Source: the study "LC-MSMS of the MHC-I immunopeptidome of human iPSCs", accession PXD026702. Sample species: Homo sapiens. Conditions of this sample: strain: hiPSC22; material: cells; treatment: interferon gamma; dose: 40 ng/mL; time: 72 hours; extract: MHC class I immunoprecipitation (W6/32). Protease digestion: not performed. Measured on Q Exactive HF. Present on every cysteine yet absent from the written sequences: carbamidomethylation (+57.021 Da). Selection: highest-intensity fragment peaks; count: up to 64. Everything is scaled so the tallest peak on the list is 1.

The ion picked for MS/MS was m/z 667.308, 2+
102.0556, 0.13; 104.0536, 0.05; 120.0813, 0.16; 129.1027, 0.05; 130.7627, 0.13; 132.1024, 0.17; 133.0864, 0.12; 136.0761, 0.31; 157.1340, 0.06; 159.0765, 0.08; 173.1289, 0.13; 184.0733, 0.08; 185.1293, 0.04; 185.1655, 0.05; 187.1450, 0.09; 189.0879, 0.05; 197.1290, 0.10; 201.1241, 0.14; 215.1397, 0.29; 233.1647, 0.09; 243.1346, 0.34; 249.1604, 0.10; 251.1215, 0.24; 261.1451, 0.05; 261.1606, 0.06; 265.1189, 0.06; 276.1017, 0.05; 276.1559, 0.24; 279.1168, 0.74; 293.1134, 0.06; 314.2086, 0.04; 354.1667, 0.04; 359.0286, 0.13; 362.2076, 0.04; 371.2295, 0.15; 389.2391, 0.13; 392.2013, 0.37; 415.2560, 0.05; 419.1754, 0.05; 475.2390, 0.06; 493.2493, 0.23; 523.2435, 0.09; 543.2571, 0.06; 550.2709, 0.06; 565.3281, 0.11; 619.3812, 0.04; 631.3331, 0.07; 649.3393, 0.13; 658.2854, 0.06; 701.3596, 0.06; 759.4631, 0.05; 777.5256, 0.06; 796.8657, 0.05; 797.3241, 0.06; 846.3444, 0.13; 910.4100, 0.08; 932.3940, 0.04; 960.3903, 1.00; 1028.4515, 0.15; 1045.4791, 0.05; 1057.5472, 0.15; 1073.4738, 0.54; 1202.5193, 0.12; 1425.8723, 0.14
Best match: YEIHDGMNLEL
P(correct): 99%
Modifications: none
Chemical formula: C58H88N14O20S
Bond coverage: 7 of 10
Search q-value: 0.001
Source protein: Ubiquitin-like protein 5 (UBL5, Q9BZL1)
Taxon: Homo sapiens
Measured neutral mass: 1332.601 Da
Order not fixed by the main ion series: Y1-E2, I3-H4, G6-M7
Peak assignments: Imm-E (102.0556), Imm-M (104.0536), y1 (132.1024), Imm-Y (136.0761), y2-H2O (243.1346), y2 (261.1451), a2 (265.1189), b2 (293.1134), b4 (543.2571), b5 (658.2854), b7 (846.3444), y8-H2O (910.4100), a8 (932.3940), b8 (960.3903), a9 (1045.4791), b9 (1073.4738), b10 (1202.5193)